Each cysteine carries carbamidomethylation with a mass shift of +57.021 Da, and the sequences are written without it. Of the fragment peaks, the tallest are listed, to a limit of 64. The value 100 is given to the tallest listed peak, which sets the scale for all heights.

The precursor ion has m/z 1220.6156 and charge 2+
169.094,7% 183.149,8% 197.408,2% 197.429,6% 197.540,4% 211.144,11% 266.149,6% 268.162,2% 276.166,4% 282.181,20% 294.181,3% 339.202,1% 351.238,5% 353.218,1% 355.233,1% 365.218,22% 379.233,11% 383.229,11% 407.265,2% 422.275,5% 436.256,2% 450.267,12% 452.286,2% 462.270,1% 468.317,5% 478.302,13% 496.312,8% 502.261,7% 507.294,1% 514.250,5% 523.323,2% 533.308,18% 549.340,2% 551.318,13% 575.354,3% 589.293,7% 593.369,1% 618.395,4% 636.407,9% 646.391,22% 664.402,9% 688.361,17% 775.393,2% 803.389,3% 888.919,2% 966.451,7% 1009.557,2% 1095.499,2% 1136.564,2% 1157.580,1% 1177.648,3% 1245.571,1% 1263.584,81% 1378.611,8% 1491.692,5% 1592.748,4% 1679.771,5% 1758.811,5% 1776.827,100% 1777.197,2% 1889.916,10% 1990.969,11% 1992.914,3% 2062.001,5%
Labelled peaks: y2 +TR = 276.166, y4 +PE = 502.261, y5 +S = 589.293, y6 +V = 688.361, y7 +D = 803.389, y8 +Y = 966.451, y9 +E = 1095.499, y11 +PA = 1263.584, y12 +D = 1378.611, y13 +L = 1491.692, y14 +T = 1592.748, y15 +S = 1679.771, y16 +P = 1776.827, y16^2 = 888.919, y17 +L = 1889.916, y18 +T = 1990.969, y19 +A = 2062.001, y21^2 +PL = 1136.564, b2 +PA = 169.094, b3 +P = 266.149, b4 +L = 379.233, b5 +A = 450.267, b6 +T = 551.318, b7 +L = 664.402, b12 = 1177.648, y11-H2O = 1245.571, y16-H2O = 1758.811, b6-H2O = 533.308, b7-H2O = 646.391, a4 = 351.238, a5 = 422.275, a6 = 523.323, a7 = 636.407, int(PL-CO) = 183.149, int(PL) = 211.144, int(APL) = 282.181, int(APLA) = 353.218, int(PLAT) = 383.229, int(PLATL) = 496.312, int(PSTLD) = 514.250, int(PLATLP) = 593.369
What it could be:
- PAPLATLPSTLDPAEYDVSPETR - 99%
Modifications: none; Molecular formula: C108H170N26O38; Calculated monoisotopic mass: 2439.2169 Da; Error: -0.1 ppm; Share of listed intensity explained: 84%; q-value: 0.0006; Species: Mus musculus; Neutral mass: 2439.217 Da; Order not shown by the fragments: P1-A2, P13-A14, P20-E21, T22-R23

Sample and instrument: The analysed material came from Mus musculus. Sample details: genotype: wild type. The proteins were cleaved with trypsin. Instrument and fragmentation method: Q Exactive Plus, HCD.